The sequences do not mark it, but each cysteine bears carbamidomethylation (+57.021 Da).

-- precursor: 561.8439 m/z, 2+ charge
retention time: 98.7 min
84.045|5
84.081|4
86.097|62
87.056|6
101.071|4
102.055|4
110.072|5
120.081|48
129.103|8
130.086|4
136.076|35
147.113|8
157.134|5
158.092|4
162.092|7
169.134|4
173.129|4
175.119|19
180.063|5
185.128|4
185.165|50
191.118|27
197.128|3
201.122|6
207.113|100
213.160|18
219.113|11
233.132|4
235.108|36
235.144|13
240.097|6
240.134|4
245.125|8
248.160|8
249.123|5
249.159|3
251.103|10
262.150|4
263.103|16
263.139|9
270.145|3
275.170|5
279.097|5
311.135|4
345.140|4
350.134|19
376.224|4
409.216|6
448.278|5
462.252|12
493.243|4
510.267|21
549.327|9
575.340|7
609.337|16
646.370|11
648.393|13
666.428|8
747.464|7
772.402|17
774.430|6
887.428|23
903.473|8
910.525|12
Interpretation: VIYVVTSITK
Reliability: 99%
PTMs: none
Monoisotopic mass: 1121.6696 Da
Precursor error: +3.2 ppm
Share of listed intensity explained: 31%
Bonds covered: 7 of 9
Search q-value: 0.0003
Organism: Caenorhabditis elegans
Observed mass: 1121.673 Da
Order not shown by the fragments: V1-I2, S7-I8
Marked peaks: L/I immonium at 86.097; a(2) at 185.165; Y immonium at 136.076; b(2) at 213.160; y(6) at 648.393; y(8) at 910.525; y(5) at 549.327; y(1)-H2O at 129.103; y(2) at 248.160; y(1) at 147.113; y(7) at 747.464; y(5)++ at 275.170; y(4) at 448.278; K-NH3 immonium at 84.081; y(1)-NH3 at 130.086; b(3) at 376.224
Probable second peptide in the scan: SFDYVTFSR [z=2] - y(1) at 175.119; b(2) at 235.108; y(2) at 262.150; b(3) at 350.134; y(4) at 510.267; y(5) at 609.337; y(6) at 772.402; y(7) at 887.428

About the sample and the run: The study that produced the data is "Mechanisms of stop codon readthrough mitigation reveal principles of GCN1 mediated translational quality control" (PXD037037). Species listed for the study: Caenorhabditis elegans and Homo sapiens. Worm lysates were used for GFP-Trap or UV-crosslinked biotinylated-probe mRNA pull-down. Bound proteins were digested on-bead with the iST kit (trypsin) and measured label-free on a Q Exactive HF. Peptides were produced with trypsin as the protease. The peptide ions were fragmented by HCD; the mass spectrometer was Q Exactive HF.